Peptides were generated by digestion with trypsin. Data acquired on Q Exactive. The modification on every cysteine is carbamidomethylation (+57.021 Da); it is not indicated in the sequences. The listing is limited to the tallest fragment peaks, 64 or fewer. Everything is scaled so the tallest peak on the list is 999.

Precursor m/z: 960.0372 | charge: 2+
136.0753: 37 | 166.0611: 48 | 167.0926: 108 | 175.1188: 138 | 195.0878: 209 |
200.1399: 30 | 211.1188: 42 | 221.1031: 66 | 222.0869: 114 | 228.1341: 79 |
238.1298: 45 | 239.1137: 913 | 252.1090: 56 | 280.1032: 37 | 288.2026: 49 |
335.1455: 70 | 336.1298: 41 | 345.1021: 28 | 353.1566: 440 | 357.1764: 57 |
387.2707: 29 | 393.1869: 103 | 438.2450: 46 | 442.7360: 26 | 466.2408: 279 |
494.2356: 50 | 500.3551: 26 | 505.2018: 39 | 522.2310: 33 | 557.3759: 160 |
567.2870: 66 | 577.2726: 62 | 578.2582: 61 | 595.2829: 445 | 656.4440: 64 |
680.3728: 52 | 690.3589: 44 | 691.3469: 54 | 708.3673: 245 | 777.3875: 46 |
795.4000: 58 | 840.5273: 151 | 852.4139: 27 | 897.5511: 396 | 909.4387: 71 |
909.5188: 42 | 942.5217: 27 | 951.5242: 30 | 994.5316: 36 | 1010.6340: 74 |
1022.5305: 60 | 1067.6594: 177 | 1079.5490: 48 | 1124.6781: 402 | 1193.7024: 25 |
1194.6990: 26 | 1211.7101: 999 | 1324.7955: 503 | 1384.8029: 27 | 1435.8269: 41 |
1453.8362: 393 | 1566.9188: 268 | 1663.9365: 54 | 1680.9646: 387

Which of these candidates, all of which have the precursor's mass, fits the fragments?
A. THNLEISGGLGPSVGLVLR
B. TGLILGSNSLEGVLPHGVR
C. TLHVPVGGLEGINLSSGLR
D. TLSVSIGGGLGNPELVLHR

A - THNLEISGGLGPSVGLVLR. The counts of b and y ions that match are 27 for A, 2 for B, 3 for C and 3 for D.

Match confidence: confident, 99%
Matched peaks:
- 1211.7101: y13+
- 239.1137: b2+
- 1324.7955: y14+
- 595.2829: b5+
- 353.1566: b3+
- 1124.6781: y12+
- 897.5511: y9+
- 1453.8362: y15+
- 1680.9646: y17+
- 466.2408: b4+
- 1566.9188: y16+
- 708.3673: b6+
- 1067.6594: y11+
- 557.3759: y5+
- 840.5273: y8+
- 175.1188: y1+
- 228.1341: internal-NL
- 1010.6340: y10+
- 909.4387: b9+
- 335.1455: b3-H2O+
- 567.2870: a5+
- 221.1031: b2-H2O+
- 656.4440: y6+
- 577.2726: b5-H2O+
- 578.2582: b5-NH3+
- 1022.5305: b10+
- 795.4000: b7+
- 357.1764: internal-NLE
- 252.1090: internal-HN
- 1663.9365: y17-NH3+
- 691.3469: b6-NH3+
- 680.3728: a6+
- 494.2356: internal-HNLE
- 288.2026: y2+
- 1079.5490: b11+
- 777.3875: b7-H2O+
- 438.2450: a4+
- 690.3589: b6-H2O+
- 211.1188: a2+
- 909.5188: y18++
- 1435.8269: y15-H2O+
- 336.1298: b3-NH3+
- 994.5316: a10+
- 200.1399: internal-NL-CO
- 951.5242: prec-NH3++
- 387.2707: y3+
- 852.4139: b8+
- 500.3551: y4+
- 1194.6990: y13-H2O+ 13C
- 1193.7024: y13-H2O+